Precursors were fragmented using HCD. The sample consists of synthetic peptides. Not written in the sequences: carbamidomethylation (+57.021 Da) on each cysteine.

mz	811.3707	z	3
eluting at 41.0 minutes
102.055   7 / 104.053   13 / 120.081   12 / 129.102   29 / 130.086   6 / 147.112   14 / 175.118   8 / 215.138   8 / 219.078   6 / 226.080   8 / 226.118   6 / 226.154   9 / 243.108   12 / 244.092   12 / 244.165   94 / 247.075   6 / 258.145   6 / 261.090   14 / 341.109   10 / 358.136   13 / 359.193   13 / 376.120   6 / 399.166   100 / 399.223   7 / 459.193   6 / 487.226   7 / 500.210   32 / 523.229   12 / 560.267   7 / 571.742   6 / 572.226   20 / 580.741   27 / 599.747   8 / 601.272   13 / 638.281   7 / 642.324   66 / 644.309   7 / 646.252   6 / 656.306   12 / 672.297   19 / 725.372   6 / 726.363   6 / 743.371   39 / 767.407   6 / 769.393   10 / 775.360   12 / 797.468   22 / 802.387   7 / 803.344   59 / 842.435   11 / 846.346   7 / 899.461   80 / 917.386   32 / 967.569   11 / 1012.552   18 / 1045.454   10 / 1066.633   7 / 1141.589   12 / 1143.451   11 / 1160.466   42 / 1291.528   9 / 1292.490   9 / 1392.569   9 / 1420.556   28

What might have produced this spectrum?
{"AGDSRNAMNQDMEIGVTPWDPK": "99%"}

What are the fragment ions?
147.112	y1
244.165	y2
359.193	y3
642.324	y5
743.371	y6
842.435	y7
899.461	y8
1012.552	y9
1141.589	y10
244.092	b3
487.226	b5
601.272	b6
672.297	b7
803.344	b8
917.386	b9
459.193	b9^2
1045.454	b10
523.229	b10^2
1160.466	b11
580.741	b11^2
1291.528	b12
646.252	b12^2
1420.556	b13
129.102	y1-H2O
130.086	y1-NH3
226.154	y2-H2O
725.372	y6-H2O
226.080	b3-H2O
1143.451	b11-NH3
571.742	b11-H2O^2
572.226	b11-NH3^2
644.309	a7
1392.569	a13
219.078	int(DM-CO)
243.108	int(NQ)
247.075	int(DM)
258.145	int(GVT)
261.090	int(ME)
358.136	int(NQD)
376.120	int(DME)
399.166	int(PWD)
399.223	int(EIGV)
500.210	int(TPWD)
102.055	immonium E
104.053	immonium M

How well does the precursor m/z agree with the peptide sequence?
The m/z calculates to 811.3705, so the error is +0.3 ppm.

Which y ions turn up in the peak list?
y1, y2, y3, y5, y6, y7, y8, y9 and y10.

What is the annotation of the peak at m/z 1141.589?
That peak, m/z 1141.589, is y10: the last 10 residues (EIGVTPWDPK), charge 1+.